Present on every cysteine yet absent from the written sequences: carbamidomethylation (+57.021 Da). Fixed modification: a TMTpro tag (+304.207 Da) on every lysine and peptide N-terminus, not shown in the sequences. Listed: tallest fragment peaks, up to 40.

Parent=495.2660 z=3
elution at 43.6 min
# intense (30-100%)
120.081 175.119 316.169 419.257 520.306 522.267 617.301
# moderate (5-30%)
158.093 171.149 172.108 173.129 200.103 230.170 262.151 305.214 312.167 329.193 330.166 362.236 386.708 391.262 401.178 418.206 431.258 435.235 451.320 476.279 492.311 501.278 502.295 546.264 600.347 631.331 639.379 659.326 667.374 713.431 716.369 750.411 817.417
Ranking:
* NTFTVAQNER - confident
Elemental formula: C57[13C]7H103N17[15N]2O21
Monoisotopic mass: 1482.7751 Da
Matched intensity: 58%
Cleavages seen: 8 of 9
Taxon: Rattus norvegicus
Measured neutral mass: 1482.776 Da
Residues whose order the peaks leave open: N8-E9
Marked peaks:
ion	m/z
Imm-F	120.081
b2	520.306
b1	419.257
y5	617.301
y1	175.119
intact tag	305.214
y7	817.417
a2	492.311
y6	716.369
y4	546.264
y1-NH3	158.093
b4-H2O	750.411
y3	418.206
b2-H2O	502.295
b3	667.374
int(AQ)	200.103
y3-NH3	401.178
a3	639.379
int(AQ-CO)	172.108
a1	391.262

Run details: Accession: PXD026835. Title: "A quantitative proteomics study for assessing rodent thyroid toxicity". The specimen is from Rattus norvegicus. Digested with trypsin. Run on Q Exactive HF, fragmented with HCD.